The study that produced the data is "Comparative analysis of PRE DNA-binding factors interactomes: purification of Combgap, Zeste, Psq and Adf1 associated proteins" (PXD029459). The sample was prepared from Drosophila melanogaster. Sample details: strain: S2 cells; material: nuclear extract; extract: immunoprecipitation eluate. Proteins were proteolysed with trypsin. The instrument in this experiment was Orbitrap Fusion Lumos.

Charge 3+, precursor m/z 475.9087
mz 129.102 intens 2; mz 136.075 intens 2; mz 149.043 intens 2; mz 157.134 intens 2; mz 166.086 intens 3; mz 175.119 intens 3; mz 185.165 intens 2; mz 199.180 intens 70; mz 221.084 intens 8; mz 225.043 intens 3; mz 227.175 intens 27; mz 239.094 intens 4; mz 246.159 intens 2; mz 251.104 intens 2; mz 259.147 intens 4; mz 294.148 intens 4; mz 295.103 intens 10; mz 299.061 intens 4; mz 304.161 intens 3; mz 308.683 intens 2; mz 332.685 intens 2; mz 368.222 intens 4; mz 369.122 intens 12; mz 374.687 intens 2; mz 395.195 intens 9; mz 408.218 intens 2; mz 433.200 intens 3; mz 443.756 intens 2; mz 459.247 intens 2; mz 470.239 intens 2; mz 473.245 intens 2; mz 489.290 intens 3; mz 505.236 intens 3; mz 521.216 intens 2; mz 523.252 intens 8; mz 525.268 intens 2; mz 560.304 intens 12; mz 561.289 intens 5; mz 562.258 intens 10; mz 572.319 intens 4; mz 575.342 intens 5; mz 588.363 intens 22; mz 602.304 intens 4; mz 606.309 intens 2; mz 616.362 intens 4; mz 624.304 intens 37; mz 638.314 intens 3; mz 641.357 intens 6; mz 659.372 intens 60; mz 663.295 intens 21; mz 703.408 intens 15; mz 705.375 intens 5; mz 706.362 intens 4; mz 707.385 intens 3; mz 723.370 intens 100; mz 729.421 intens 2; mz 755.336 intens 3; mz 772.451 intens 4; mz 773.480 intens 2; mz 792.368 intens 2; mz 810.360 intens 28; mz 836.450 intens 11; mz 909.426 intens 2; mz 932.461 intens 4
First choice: HKGPPVFTEEER (prob. 90%)
Formula: C63H96N18O20 | Calculated mass: 1424.7048 Da | Error: -0.4 ppm | Protein match: ethanolamine-phosphate cytidylyltransferase (Pect, Q9VK25) | Measured neutral mass: 1424.704 Da | Residues the ladder does not order: H1-P5
Peak labels:
175.119 → y1
259.147 → b5(2+)
304.161 → y2
308.683 → b6(2+)
433.200 → y3
470.239 → precursor-NH3(3+)
562.258 → y4
588.363 → a6
616.362 → b6
663.295 → y5
792.368 → y6-H2O
810.360 → y6
909.426 → y7